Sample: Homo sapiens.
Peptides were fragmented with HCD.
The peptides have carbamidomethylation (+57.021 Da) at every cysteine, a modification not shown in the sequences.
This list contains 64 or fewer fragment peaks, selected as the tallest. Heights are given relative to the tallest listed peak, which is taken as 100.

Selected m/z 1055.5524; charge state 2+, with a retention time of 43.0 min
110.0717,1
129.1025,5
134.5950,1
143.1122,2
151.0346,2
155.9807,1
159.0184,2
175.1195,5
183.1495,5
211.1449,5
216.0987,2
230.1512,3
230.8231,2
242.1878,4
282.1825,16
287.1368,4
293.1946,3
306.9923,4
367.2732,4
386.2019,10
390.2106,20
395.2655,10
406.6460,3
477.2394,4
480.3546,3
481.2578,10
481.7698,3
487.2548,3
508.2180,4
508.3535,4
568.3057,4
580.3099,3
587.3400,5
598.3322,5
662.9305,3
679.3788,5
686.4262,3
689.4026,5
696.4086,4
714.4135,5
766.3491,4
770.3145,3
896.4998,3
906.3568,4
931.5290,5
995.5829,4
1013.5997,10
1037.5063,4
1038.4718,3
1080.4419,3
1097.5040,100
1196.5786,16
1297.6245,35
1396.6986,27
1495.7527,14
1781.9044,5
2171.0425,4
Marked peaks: 175.12 is y1, 216.10 is internal-TN, 230.15 is b2, 287.14 is internal-TNA, 386.20 is internal-VTNA, 390.21 is y3, 686.43 is a7, 696.41 is b7-H2O, 714.41 is b7, 766.35 is y6, 995.58 is b10-H2O, 1013.60 is b10, 1097.50 is y9, 1196.58 is y10, 1297.62 is y11, 1396.70 is y12, 1495.75 is y13, 1781.90 is y16
Leading candidate: KTVTNAVVTVPAYFNDSQR
How sure: 0.99
Modified residues: none
Precursor error: +2.3 ppm
Intensity explained: 63%
Source protein: Heat shock cognate 71 kDa protein (HSPA8, P11142)
Position in protein: 137-155
Observed mass: 2109.090 Da